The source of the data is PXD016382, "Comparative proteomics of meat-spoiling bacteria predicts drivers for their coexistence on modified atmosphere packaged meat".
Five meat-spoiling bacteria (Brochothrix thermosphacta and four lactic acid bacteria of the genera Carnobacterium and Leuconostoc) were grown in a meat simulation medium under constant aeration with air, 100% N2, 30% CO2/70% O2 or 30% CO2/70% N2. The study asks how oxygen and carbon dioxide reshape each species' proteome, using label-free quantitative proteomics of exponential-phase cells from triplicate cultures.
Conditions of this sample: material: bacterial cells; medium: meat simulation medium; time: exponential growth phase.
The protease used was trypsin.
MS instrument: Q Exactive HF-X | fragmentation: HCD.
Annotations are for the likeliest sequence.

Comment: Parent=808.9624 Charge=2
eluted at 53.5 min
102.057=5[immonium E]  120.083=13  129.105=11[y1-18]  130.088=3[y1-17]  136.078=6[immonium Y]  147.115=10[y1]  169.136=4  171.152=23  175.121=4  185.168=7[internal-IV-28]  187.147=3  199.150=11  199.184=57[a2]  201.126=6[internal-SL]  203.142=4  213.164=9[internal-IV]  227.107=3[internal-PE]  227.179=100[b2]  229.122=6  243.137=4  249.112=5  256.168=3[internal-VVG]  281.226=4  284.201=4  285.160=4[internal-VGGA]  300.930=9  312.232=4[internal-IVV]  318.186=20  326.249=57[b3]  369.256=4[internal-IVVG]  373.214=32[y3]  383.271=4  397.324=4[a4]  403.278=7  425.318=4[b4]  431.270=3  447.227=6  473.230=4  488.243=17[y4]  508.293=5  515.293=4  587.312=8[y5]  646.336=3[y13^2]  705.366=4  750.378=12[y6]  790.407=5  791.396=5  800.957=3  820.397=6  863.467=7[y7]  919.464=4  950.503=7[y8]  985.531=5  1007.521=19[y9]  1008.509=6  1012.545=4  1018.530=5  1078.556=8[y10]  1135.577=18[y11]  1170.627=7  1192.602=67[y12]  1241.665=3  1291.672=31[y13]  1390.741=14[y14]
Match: LIVVGGAGSLYVDPEK
Certainty: 0.99
Theoretical neutral mass: 1615.8821 Da; Error: +17.4 ppm; Bond coverage: 13 of 15; Source protein: NAD(P)-dependent oxidoreductase (BTBSAS_10138, A0A1D2LC33); Taxon: Brochothrix thermosphacta; Stretches of unproven order: P14-E15